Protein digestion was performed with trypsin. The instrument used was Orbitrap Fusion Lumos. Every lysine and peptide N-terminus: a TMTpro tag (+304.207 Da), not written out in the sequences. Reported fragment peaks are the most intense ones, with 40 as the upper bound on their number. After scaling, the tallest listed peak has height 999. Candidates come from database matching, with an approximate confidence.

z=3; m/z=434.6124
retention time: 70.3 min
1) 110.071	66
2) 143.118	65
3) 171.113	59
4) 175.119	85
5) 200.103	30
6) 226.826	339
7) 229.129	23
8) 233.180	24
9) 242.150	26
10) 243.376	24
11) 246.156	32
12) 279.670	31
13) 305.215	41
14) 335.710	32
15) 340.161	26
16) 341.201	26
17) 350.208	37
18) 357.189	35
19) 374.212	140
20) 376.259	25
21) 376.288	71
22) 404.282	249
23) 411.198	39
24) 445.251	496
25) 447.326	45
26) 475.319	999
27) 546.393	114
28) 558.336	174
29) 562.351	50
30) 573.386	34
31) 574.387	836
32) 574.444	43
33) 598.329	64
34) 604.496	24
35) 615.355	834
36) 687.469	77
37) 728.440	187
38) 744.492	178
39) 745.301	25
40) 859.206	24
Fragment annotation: [(143.118, "internal-AV-CO"), (171.113, "internal-AV"), (175.119, "y1+"), (200.103, "internal-AQ"), (229.129, "y2-NH3+"), (242.150, "internal-GLA"), (246.156, "y2+"), (279.670, "y5++"), (305.215, "intact tag"), (357.189, "y3-NH3+"), (374.212, "y3+"), (376.288, "a1+"), (404.282, "b1+"), (445.251, "y4+"), (447.326, "a2+"), (475.319, "b2+"), (546.393, "a3+"), (558.336, "y5+"), (574.387, "b3+"), (598.329, "y6-NH3+"), (615.355, "y6+"), (687.469, "b4+"), (728.440, "y7+"), (744.492, "b5+")]
Sequence: VAVLGLAQAR
Confidence in the match: very high
Chemical formula: C52[13C]7H105N15[15N]2O15
Calculated mass: 1300.8152 Da
Error: +0.2 ppm
Bond coverage: 9 of 9
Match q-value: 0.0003